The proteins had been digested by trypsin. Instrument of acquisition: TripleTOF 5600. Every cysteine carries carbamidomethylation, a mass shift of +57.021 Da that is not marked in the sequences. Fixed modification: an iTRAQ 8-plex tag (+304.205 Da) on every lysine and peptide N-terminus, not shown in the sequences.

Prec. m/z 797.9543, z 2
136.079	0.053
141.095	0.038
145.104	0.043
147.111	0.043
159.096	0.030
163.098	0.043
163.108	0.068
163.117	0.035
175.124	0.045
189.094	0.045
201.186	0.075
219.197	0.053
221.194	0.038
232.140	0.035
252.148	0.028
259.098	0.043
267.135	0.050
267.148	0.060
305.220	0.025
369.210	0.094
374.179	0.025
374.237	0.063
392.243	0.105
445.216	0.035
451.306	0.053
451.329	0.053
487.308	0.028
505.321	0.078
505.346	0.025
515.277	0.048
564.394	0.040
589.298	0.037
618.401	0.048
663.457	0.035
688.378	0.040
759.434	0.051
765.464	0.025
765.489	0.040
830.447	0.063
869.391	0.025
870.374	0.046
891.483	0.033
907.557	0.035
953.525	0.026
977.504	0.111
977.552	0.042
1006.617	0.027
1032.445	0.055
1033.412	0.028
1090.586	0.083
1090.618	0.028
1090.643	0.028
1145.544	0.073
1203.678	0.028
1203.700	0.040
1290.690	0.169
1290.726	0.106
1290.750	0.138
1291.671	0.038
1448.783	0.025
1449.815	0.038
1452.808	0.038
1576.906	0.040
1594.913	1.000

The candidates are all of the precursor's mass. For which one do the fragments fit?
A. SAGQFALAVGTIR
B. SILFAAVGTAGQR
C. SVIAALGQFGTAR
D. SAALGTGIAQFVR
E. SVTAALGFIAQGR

Answer: B

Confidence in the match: 99%
Fragment assignments:
b1	392.24
b2-H2O	487.31
b2	505.32
y6	589.30
b3	618.40
y7	688.38
b4	765.49
y9	830.45
b6	907.56
y10	977.50
b7	1006.62
y11	1090.59
y12	1203.68
p	1594.91